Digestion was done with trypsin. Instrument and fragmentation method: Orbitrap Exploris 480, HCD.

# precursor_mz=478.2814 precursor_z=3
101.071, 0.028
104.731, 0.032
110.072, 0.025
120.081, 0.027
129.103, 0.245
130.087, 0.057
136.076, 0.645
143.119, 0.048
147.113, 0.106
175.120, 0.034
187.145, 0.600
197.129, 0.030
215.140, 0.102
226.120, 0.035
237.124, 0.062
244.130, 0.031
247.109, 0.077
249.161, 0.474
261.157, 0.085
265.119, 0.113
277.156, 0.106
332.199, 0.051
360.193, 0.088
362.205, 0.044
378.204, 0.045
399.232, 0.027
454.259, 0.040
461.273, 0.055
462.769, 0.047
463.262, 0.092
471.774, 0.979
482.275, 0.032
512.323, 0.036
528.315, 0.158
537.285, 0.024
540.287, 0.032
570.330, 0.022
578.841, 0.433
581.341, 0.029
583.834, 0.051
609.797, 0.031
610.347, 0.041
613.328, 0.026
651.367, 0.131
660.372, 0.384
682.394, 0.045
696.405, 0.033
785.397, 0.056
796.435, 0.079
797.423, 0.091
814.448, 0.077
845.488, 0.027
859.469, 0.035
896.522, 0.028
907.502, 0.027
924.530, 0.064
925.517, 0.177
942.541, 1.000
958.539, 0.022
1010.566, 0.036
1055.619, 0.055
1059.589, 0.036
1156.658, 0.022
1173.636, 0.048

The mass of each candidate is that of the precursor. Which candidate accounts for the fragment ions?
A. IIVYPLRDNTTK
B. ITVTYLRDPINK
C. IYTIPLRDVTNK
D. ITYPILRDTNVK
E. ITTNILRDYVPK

C, which is IYTIPLRDVTNK. Count of matched b and y ions: 2 for A, 5 for B, 13 for C, 8 for D and 3 for E.

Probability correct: 99%
Ions assigned: y1-18 (129.103), y1-17 (130.087), imm(Y) (136.076), y1 (147.113), TI-28 internal (187.145), TI-18 internal (197.129), TI internal (215.140), YT-28 internal (237.124), y2-17 (244.130), YT-18 internal (247.109), a2 (249.161), y2 (261.157), YT internal (265.119), b2 (277.156), b3-18 (360.193), y3 (362.205), b3 (378.204), y4 (461.273), y8-18^2 (462.769), y8-17^2 (463.262), y8^2 (471.774), PLRD internal (482.275), y9^2 (528.315), b5-18 (570.330), y10^2 (578.841), PLRDV internal (581.341), y11-18^2 (651.367), y11^2 (660.372), PLRDVT internal (682.394), y7 (845.488), y8-18 (924.530), y8-17 (925.517), y8 (942.541), y9 (1055.619)